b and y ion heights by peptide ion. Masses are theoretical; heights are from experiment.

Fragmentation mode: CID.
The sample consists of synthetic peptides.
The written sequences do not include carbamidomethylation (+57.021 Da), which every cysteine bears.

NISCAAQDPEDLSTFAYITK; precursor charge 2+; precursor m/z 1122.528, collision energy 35
(361.245 | 5) = y(3), (475.197 | 3) = b(4),
(524.308 | 19) = y(4), (546.234 | 9) = b(5),
(579.806 | 2) = y(10)²⁺, (595.345 | 16) = y(5),
(617.271 | 17) = b(6), (692.853 | 2) = y(12)²⁺,
(742.413 | 10) = y(6), (745.330 | 16) = b(7),
(750.367 | 5) = y(13)²⁺, (814.396 | 3) = y(14)²⁺,
(843.461 | 24) = y(7), (849.915 | 3) = y(15)²⁺,
(860.357 | 41) = b(8), (885.433 | 7) = y(16)²⁺,
(930.493 | 35) = y(8), (957.409 | 6) = b(9),
(965.449 | 19) = y(17)²⁺, (1008.965 | 23) = y(18)²⁺,
(1043.577 | 23) = y(9), (1065.507 | 17) = y(19)²⁺,
(1086.452 | 20) = b(10), (1158.604 | 15) = y(10),
(1201.479 | 9) = b(11), (1287.647 | 3) = y(11),
(1314.563 | 16) = b(12), (1384.699 | 100) = y(12),
(1401.595 | 7) = b(13), (1499.726 | 56) = y(13),
(1502.643 | 5) = b(14), (1627.785 | 21) = y(14),
(1649.711 | 6) = b(15), (1698.822 | 13) = y(15),
(1720.748 | 10) = b(16), (1769.859 | 9) = y(16),
(1883.812 | 7) = b(17), (1929.890 | 2) = y(17),
(1996.896 | 6) = b(18)

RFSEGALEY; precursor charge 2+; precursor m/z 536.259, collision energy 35
(182.081 | 36) = y(1), (304.177 | 2) = b(2),
(311.124 | 14) = y(2), (324.659 | 1) = b(6)²⁺,
(381.201 | 13) = b(7)²⁺, (391.209 | 3) = b(3),
(424.208 | 12) = y(3), (445.722 | 61) = b(8)²⁺,
(520.251 | 4) = b(4), (552.266 | 2) = y(5),
(577.273 | 2) = b(5), (648.310 | 26) = b(6),
(681.309 | 2) = y(6), (761.394 | 53) = b(7),
(890.437 | 100) = b(8)

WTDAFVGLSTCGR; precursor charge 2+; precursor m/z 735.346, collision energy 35
(232.140 | 2) = y(2), (288.134 | 9) = b(2),
(375.682 | 2) = y(7)²⁺, (392.171 | 8) = y(3),
(403.161 | 8) = b(3), (474.198 | 10) = b(4),
(493.219 | 37) = y(4), (498.750 | 5) = y(9)²⁺,
(534.269 | 7) = y(10)²⁺, (580.251 | 36) = y(5),
(591.782 | 5) = y(11)²⁺, (621.267 | 26) = b(5),
(642.306 | 13) = y(12)²⁺, (693.335 | 39) = y(6),
(720.335 | 43) = b(6), (750.356 | 100) = y(7),
(777.357 | 5) = b(7), (849.425 | 56) = y(8),
(890.441 | 19) = b(8), (977.473 | 16) = b(9),
(996.493 | 30) = y(9), (1067.530 | 12) = y(10),
(1078.520 | 5) = b(10), (1182.557 | 24) = y(11),
(1238.551 | 2) = b(11), (1283.605 | 5) = y(12),
(1295.573 | 4) = b(12)

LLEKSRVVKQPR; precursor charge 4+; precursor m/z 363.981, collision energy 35
(175.119 | 2) = y(1), (200.619 | 2) = y(3)²⁺,
(227.175 | 6) = b(2), (242.826 | 1) = y(6)³⁺,
(272.172 | 17) = y(2), (314.200 | 1) = y(5)²⁺,
(323.870 | 2) = y(8)³⁺, (351.897 | 2) = b(9)³⁺,
(366.568 | 3) = y(9)³⁺, (394.584 | 3) = b(10)³⁺,
(400.230 | 4) = y(3), (409.582 | 58) = y(10)³⁺,
(426.935 | 1) = b(11)³⁺, (441.785 | 14) = y(7)²⁺,
(447.277 | 100) = y(11)³⁺, (463.295 | 1) = b(8)²⁺,
(485.301 | 10) = y(8)²⁺, (527.343 | 17) = b(9)²⁺,
(528.325 | 15) = y(4), (549.349 | 5) = y(9)²⁺,
(613.870 | 2) = y(10)²⁺

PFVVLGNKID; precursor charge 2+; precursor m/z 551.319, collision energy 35
(245.128 | 38) = b(2), (247.129 | 6) = y(2),
(344.197 | 49) = b(3), (375.224 | 8) = y(3),
(428.258 | 27) = b(8)²⁺, (429.258 | 4) = y(8)²⁺,
(443.265 | 51) = b(4), (484.800 | 100) = b(9)²⁺,
(489.267 | 17) = y(4), (502.792 | 3) = y(9)²⁺,
(556.349 | 29) = b(5), (613.371 | 11) = b(6),
(659.372 | 63) = y(6), (727.414 | 10) = b(7),
(758.441 | 54) = y(7), (855.509 | 81) = b(8),
(857.509 | 45) = y(8), (968.593 | 15) = b(9),
(1004.578 | 5) = y(9)

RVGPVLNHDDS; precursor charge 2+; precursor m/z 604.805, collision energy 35
(256.177 | 1) = b(2), (437.256 | 11) = b(8)²⁺,
(473.163 | 9) = y(4), (477.220 | 1) = y(9)²⁺,
(494.770 | 67) = b(9)²⁺, (509.319 | 12) = b(5),
(526.754 | 2) = y(10)²⁺, (552.283 | 100) = b(10)²⁺,
(587.206 | 35) = y(5), (622.404 | 19) = b(6),
(700.290 | 5) = y(6), (736.446 | 22) = b(7),
(873.505 | 6) = b(8), (896.411 | 1) = y(8),
(953.432 | 3) = y(9)

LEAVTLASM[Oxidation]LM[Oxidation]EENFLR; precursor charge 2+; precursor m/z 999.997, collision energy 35
(288.203 | 4) = y(2), (314.171 | 5) = b(3),
(413.239 | 9) = b(4), (435.271 | 11) = y(3),
(514.287 | 9) = b(5), (534.263 | 8) = y(8)²⁺,
(549.314 | 41) = y(4), (607.781 | 4) = y(9)²⁺,
(627.371 | 19) = b(6), (651.297 | 6) = y(10)²⁺,
(678.357 | 35) = y(5), (686.815 | 12) = y(11)²⁺,
(698.408 | 21) = b(7), (743.357 | 11) = y(12)²⁺,
(785.440 | 14) = b(8), (793.881 | 19) = y(13)²⁺,
(807.400 | 58) = y(6), (843.415 | 29) = y(14)²⁺,
(878.934 | 16) = y(15)²⁺, (932.476 | 25) = b(9),
(943.455 | 36) = y(16)²⁺, (954.435 | 95) = y(7),
(1045.560 | 14) = b(10), (1067.519 | 46) = y(8),
(1192.595 | 49) = b(11), (1214.554 | 35) = y(9),
(1301.586 | 100) = y(10), (1321.638 | 15) = b(12),
(1372.624 | 79) = y(11), (1450.680 | 21) = b(13),
(1485.708 | 30) = y(12), (1564.723 | 10) = b(14),
(1586.755 | 26) = y(13), (1711.792 | 8) = b(15),
(1756.861 | 9) = y(15), (1824.876 | 11) = b(16)

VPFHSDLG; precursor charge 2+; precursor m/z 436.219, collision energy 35
(189.123 | 12) = y(2), (197.128 | 5) = b(2),
(304.150 | 1) = y(3), (342.161 | 12) = b(6)²⁺,
(344.197 | 1) = b(3), (386.685 | 100) = y(7)²⁺,
(391.182 | 4) = y(4), (398.703 | 97) = b(7)²⁺,
(481.256 | 7) = b(4), (528.241 | 2) = y(5),
(568.288 | 2) = b(5), (675.310 | 19) = y(6),
(683.315 | 28) = b(6), (772.362 | 32) = y(7),
(796.399 | 8) = b(7)

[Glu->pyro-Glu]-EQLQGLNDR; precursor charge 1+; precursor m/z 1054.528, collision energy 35
(353.182 | 11) = b(3), (404.189 | 7) = y(3),
(481.241 | 13) = b(4), (517.273 | 6) = y(4),
(538.262 | 100) = b(5), (574.294 | 20) = y(5),
(651.346 | 9) = b(6), (702.353 | 10) = y(6),
(765.389 | 3) = b(7), (815.437 | 19) = y(7),
(880.416 | 12) = b(8), (943.496 | 1) = y(8)

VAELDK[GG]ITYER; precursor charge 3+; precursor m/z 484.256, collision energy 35
(171.113 | 20) = b(2), (175.119 | 3) = y(1),
(234.116 | 1) = y(3)²⁺, (284.640 | 16) = y(4)²⁺,
(300.155 | 8) = b(3), (304.162 | 11) = y(2),
(341.182 | 5) = y(5)²⁺, (385.706 | 8) = b(6)²⁺,
(413.239 | 10) = b(4), (442.248 | 22) = b(7)²⁺,
(462.251 | 23) = y(6)²⁺, (467.225 | 48) = y(3),
(492.772 | 3) = b(8)²⁺, (519.764 | 19) = y(7)²⁺,
(528.266 | 20) = b(5), (568.273 | 94) = y(4),
(574.303 | 3) = b(9)²⁺, (576.306 | 23) = y(8)²⁺,
(638.825 | 1) = b(10)²⁺, (640.828 | 100) = y(9)²⁺,
(676.346 | 44) = y(10)²⁺, (681.357 | 13) = y(5),
(770.404 | 9) = b(6), (883.488 | 7) = b(7)

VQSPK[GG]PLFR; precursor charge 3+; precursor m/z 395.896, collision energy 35
(175.119 | 1) = y(1), (228.134 | 15) = b(2),
(266.666 | 64) = y(4)²⁺, (315.166 | 7) = b(3),
(322.187 | 7) = y(2), (327.682 | 92) = b(5)²⁺,
(376.208 | 12) = b(6)²⁺, (387.735 | 4) = y(5)²⁺,
(412.219 | 3) = b(4), (432.751 | 4) = b(7)²⁺,
(435.271 | 5) = y(3), (436.261 | 7) = y(6)²⁺,
(479.777 | 38) = y(7)²⁺, (506.285 | 1) = b(8)²⁺,
(532.324 | 100) = y(4), (543.806 | 2) = y(8)²⁺,
(654.357 | 17) = b(5)

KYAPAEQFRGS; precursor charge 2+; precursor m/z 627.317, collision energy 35
(292.166 | 5) = b(2), (319.172 | 2) = y(3),
(363.203 | 13) = b(3), (446.220 | 21) = y(8)²⁺,
(466.241 | 4) = y(4), (481.738 | 15) = y(9)²⁺,
(531.293 | 1) = b(5), (546.285 | 7) = b(9)²⁺,
(563.270 | 2) = y(10)²⁺, (574.796 | 5) = b(10)²⁺,
(594.299 | 10) = y(5), (660.335 | 5) = b(6),
(723.342 | 7) = y(6), (788.394 | 2) = b(7),
(794.379 | 6) = y(7), (891.432 | 100) = y(8),
(935.462 | 1) = b(8), (962.469 | 50) = y(9),
(1125.532 | 38) = y(10)

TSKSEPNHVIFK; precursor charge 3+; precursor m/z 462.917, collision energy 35
(189.087 | 9) = b(2), (492.269 | 20) = y(8)²⁺,
(535.785 | 3) = y(9)²⁺, (547.285 | 2) = b(10)²⁺,
(599.833 | 100) = y(10)²⁺, (620.820 | 2) = b(11)²⁺,
(643.393 | 12) = y(5)